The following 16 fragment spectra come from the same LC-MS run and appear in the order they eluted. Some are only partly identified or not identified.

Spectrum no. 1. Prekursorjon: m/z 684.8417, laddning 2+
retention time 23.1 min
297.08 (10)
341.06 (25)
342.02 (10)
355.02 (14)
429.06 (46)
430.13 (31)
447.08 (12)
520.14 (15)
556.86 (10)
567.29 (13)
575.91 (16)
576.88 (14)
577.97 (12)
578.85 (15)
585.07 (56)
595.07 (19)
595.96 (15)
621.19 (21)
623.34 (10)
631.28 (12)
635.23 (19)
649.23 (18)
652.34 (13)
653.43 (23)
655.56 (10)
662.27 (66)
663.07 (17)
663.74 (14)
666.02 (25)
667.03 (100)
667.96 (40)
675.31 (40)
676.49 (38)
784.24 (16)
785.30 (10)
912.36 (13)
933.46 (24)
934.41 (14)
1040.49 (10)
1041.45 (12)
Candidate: SLQQQYTGSSAAK (confidence 90%)
Marked peaks: b5 at 585.07, a4 at 429.06, y7 at 621.19, y8 at 784.24, y6 at 520.14, b5-H2O at 567.29, y9 at 912.36, y8 iso1 at 785.30, y10 at 1040.49

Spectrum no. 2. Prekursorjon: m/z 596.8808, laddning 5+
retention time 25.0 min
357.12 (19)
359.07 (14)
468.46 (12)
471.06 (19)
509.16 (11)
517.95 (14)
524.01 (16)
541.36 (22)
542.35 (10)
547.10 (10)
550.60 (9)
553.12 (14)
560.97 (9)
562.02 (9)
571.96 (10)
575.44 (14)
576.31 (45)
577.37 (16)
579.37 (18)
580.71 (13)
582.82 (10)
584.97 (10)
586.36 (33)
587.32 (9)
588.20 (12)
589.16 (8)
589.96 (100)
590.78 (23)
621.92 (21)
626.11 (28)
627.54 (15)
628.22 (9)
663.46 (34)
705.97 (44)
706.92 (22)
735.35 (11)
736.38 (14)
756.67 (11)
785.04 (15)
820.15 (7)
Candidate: GSTC[+57.0215]HIPHPIPGASGTC[+57.0215]VSEDKEQC[+57.0215]KK (confidence 90%)
Marked peaks: y15^3 or y9^2 at 576.31, y11^2 at 705.97, b13^2 at 663.46, y13^2 at 785.04, b15^2 or b7-H2O at 735.35

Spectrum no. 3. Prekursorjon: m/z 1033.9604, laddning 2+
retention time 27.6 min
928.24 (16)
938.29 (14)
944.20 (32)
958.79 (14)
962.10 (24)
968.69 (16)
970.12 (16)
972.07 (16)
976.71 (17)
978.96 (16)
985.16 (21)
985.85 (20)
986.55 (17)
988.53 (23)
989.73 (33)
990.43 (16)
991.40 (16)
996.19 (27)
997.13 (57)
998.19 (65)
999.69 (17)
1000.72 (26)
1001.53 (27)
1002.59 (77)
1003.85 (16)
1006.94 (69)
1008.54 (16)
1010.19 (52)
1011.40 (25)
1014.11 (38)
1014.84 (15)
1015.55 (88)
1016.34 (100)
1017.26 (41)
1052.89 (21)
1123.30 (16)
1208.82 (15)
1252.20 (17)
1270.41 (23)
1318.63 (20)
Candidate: KGQGNNSEELMETNQEMK (confidence 60%)
Marked peaks: y8 at 1010.19, b9 at 944.20, y10 at 1252.20, y9 at 1123.30

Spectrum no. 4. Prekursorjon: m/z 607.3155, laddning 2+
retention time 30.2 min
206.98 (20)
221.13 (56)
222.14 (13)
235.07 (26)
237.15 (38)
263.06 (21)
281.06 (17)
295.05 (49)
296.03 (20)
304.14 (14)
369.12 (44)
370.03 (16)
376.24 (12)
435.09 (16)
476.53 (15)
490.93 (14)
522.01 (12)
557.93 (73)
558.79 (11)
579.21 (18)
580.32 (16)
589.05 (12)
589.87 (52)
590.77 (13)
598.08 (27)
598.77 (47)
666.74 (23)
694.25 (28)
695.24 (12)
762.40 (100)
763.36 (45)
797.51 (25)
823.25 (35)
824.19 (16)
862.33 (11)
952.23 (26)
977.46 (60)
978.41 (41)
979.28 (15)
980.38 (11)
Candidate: VHDEMLLAASK (confidence 99%)
Marked peaks: y10^2 at 557.93, y9 at 977.46, precursor-H2O^2 at 598.77, y9 iso1 at 978.41, b2 at 237.15, b9^2 at 490.93, y4 at 376.24, y8 at 862.33

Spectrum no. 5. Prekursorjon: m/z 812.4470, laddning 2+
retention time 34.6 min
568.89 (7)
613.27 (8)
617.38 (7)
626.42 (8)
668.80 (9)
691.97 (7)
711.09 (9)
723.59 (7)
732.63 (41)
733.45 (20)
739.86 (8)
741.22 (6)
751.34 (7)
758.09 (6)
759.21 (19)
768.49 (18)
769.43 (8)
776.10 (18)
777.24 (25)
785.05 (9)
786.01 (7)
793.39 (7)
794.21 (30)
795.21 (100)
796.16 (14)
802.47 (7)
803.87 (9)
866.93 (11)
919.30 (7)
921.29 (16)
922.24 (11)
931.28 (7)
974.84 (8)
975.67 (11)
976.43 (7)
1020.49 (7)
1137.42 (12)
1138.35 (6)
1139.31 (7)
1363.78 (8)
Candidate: IKEVSHEWQLINK (confidence 90%)
Marked peaks: b9 at 1137.42, b11 at 1363.78, y11^2 at 691.97, b9 iso1 at 1138.35

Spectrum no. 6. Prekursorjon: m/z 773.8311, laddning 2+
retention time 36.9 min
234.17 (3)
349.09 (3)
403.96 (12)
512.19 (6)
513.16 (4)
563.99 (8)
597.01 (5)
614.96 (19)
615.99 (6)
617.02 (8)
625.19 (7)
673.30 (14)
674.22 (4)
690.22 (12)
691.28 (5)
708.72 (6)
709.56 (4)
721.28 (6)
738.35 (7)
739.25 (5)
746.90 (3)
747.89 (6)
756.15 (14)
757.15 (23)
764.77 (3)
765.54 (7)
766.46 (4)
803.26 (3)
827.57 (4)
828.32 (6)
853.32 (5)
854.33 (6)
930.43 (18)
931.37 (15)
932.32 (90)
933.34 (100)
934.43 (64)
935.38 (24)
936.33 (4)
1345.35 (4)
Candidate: C[+57.0215]SNC[+57.0215]GTELLYDSK (confidence 90%)
Marked peaks: y6 at 738.35, y5 at 625.19, y4 at 512.19, y6-NH3 at 721.28, precursor-H2O^2 at 764.77, y3 at 349.09, y2 at 234.17

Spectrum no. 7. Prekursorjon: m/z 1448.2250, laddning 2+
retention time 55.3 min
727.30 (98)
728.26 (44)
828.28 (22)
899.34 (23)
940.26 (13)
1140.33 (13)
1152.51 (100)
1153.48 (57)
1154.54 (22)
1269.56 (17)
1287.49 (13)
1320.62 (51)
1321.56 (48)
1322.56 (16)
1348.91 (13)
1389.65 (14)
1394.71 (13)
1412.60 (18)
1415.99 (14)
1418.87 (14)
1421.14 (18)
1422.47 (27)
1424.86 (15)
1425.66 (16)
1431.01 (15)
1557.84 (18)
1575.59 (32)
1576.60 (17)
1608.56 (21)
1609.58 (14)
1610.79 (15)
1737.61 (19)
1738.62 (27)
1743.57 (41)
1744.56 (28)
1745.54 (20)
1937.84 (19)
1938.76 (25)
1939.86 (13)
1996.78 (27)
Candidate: ISGVTAEGSGVTVEGC[+57.0215]APAPGVATPPLADSK (confidence 90%)
Marked peaks: y12 at 1152.51, y7 at 727.30, y12 iso1 at 1153.48, y14 at 1320.62, y14 iso1 at 1321.56, y7 iso1 at 728.26, b19 at 1743.57, b17 at 1575.59, b19 iso1 at 1744.56, b22 at 1996.78, y20 iso1 at 1938.76, y9 at 899.34, y8 at 828.28, y17 at 1608.56, y18 at 1737.61, y20 at 1937.84, b17 iso1 at 1576.60, b14-H2O at 1269.56, y17 iso1 at 1609.58, b14 at 1287.49, b13-H2O at 1140.33, b11-H2O at 940.26

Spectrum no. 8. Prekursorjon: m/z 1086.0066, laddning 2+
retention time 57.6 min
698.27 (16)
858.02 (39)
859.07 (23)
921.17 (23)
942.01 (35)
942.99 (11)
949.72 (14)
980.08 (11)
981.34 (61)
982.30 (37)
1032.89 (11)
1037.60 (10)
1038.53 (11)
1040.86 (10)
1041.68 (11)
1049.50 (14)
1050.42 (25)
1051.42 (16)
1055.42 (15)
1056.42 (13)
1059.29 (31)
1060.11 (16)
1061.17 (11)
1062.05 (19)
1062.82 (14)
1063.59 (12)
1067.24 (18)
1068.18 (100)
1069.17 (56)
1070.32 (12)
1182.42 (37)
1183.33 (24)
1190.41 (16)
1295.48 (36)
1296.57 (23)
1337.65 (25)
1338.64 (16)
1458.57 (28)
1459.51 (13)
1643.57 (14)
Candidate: TPTEVNAYLNSPGEYASAMR (confidence 90%)
Marked peaks: y10 at 1068.18, y9 at 981.34, y10 iso1 at 1069.17, y9 iso1 at 982.30, y11 at 1182.42, y12 at 1295.48, y13 at 1458.57, y10-H2O at 1050.42, y11 iso1 at 1183.33, y12 iso1 at 1296.57, y10-H2O iso1 at 1051.42, b11 at 1190.41, y6 at 698.27, y15 at 1643.57, y13 iso1 at 1459.51

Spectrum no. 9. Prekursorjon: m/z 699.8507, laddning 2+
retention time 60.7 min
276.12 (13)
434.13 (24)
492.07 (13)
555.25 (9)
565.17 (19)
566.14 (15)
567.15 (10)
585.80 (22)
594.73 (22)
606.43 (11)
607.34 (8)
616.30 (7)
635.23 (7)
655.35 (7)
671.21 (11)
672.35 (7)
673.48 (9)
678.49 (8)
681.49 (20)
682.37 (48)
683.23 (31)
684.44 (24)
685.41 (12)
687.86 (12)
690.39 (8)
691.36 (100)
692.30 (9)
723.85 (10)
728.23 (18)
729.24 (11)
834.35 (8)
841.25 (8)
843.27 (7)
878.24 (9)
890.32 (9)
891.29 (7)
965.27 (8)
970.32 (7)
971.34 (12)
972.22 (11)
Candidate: VSLEELYMGTTR (confidence 99%)
Marked peaks: y4 at 434.13, y5 at 565.17, y6 at 728.23, y2 at 276.12, b6 at 671.21, b8 at 965.27, y7 at 841.25, b7 at 834.35, y8 at 970.32

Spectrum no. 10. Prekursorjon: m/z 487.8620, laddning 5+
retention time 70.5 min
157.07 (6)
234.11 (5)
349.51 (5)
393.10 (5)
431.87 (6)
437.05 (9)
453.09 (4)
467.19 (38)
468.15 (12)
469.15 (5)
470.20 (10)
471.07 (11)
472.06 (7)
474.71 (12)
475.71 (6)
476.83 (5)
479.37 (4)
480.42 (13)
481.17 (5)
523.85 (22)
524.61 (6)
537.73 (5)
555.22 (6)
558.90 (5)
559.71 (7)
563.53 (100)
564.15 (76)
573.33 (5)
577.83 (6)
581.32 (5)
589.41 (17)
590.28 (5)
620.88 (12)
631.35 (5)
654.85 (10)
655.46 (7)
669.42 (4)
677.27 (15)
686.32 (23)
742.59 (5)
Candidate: ALSQKEEDILMMLAAHVHLGTK (confidence 90%)
Marked peaks: b10^2 at 564.15, y9^2 at 467.19, b12-H2O^2 at 686.32, y10^2 at 523.85, y11^2 at 589.41, y13^3 at 474.71, b11-H2O^2 at 620.88, y12^2 at 654.85, y12^3 at 437.05, a2 at 157.07, y5 at 555.22

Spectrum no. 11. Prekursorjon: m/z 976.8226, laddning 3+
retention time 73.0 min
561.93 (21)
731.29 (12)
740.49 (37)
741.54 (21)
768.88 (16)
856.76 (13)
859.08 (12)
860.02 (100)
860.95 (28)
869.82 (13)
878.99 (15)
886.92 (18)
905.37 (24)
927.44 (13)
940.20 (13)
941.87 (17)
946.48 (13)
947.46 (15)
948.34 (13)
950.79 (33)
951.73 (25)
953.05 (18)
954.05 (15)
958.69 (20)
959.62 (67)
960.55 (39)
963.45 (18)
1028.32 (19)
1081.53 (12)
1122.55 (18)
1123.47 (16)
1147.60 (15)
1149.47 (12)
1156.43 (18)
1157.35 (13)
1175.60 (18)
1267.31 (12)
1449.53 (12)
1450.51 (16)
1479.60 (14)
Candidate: IANKFEFGEANVEPLIQTC[+57.0215]MTTLSSK (confidence 60%)
Marked peaks: y13^2 at 740.49, b17^2 at 950.79, y9 at 1028.32, y10 at 1156.43, b16^2 at 886.92, y17^2 at 947.46, y13 at 1479.60, y8 at 927.44, y10 iso1 at 1157.35, b13 at 1449.53, b19^2 at 1081.53

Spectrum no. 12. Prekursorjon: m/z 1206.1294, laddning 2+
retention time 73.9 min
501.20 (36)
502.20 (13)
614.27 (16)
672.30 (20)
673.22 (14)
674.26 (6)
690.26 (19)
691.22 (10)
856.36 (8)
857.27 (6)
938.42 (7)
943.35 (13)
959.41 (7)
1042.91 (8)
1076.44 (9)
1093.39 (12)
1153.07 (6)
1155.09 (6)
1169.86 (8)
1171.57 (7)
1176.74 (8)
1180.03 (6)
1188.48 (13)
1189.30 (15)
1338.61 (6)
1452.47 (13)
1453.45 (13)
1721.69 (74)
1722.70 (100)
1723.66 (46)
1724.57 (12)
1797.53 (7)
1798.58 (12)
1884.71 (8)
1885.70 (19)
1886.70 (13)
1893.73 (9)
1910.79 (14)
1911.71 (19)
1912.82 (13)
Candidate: LLTQAYPTANDFGYEILPSAVK (confidence 99%)
Marked peaks: y16 at 1721.69, y5 at 501.20, b6-H2O at 672.30, b6 at 690.26, b17 iso1 at 1911.71, y6 at 614.27, b17 at 1910.79, y13 iso1 at 1453.45, y13 at 1452.47, y5 iso1 at 502.20, b11 at 1188.48, y17^2 at 943.35, y20^2 at 1093.39, b6 iso1 at 691.22, b17-NH3 at 1893.73, y10 at 1076.44, y8 at 856.36, y19^2 at 1042.91, y17 at 1884.71, b9 at 959.41, b11-NH3 at 1171.57, y12 at 1338.61

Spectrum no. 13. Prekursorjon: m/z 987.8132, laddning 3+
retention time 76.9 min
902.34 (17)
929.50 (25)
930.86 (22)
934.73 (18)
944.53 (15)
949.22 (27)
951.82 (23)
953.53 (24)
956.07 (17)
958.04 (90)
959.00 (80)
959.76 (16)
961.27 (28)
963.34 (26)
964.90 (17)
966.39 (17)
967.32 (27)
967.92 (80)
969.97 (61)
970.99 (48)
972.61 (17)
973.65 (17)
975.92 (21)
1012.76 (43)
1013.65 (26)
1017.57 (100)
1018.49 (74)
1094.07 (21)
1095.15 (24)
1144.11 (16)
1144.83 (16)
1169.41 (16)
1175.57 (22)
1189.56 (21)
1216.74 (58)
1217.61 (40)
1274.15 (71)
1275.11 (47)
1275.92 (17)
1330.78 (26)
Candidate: LGMIDGSTYGYVMELDGVNLVKDENTK (confidence 90%)
Marked peaks: y23^2 at 1274.15, y11 or y22^2 at 1216.74, y18^2 at 1012.76, y24^2 at 1330.78, y8-NH3 at 929.50, y19^2 at 1094.07, y16^2 or b17^2 at 902.34, y20^2 at 1144.83

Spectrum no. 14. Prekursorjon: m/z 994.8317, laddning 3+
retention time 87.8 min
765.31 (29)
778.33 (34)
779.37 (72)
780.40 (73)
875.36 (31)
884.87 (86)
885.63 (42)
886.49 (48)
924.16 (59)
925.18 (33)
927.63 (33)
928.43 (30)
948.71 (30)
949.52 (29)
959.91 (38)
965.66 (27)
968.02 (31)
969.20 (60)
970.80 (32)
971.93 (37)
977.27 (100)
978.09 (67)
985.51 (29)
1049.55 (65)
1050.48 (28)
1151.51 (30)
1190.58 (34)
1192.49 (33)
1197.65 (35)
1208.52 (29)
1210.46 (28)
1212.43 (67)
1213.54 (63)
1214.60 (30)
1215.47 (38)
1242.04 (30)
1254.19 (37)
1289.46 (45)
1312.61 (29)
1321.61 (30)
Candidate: IFSQPDVVAEEPWYGIEQEYTLLQK (confidence 90%)
Marked peaks: y14^2 at 884.87, b8 at 886.49, b11 at 1215.47, y21^2 at 1254.19, y9 at 1151.51, y11 at 1321.61, b21^2 at 1242.04, b12 at 1312.61, y6 at 765.31

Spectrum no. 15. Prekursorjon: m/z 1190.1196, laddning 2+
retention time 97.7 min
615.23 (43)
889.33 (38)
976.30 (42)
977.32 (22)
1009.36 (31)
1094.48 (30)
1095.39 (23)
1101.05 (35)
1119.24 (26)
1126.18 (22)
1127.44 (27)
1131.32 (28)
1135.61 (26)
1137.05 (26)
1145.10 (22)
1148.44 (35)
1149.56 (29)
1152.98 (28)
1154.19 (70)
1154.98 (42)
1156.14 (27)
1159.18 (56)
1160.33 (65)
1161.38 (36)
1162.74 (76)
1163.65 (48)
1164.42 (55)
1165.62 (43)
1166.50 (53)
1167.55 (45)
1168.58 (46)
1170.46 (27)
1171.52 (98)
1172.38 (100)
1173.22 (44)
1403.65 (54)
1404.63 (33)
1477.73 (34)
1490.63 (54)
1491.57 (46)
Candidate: FVDPLMWSPIVGDVAYETLVK (confidence 60%)
Marked peaks: y13 at 1403.65, y14 at 1490.63, y14 iso1 at 1491.57, b8 at 976.30, b7 at 889.33, y13 iso1 at 1404.63, y18^2 at 1009.36, y10 at 1094.48, y10 iso1 at 1095.39, b8 iso1 at 977.32

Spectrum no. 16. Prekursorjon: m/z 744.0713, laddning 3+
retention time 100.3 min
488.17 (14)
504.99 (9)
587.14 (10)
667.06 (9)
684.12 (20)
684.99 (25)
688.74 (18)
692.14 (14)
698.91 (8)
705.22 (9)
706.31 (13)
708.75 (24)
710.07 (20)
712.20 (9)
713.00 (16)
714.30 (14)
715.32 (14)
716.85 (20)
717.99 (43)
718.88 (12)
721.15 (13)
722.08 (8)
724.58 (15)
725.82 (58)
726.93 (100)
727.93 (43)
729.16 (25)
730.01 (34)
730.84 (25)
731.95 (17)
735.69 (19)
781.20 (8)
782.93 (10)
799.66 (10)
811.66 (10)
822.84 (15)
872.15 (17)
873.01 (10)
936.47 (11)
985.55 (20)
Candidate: QLDYAPATISVLEEIVGAVGGK (confidence 60%)
Marked peaks: b19^2 at 985.55, b16^2 at 872.15, y6 at 488.17

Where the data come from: The protease used was trypsin. Fragmentation method: CID. Fragment masses are of low resolution, good to about 0.5 m/z.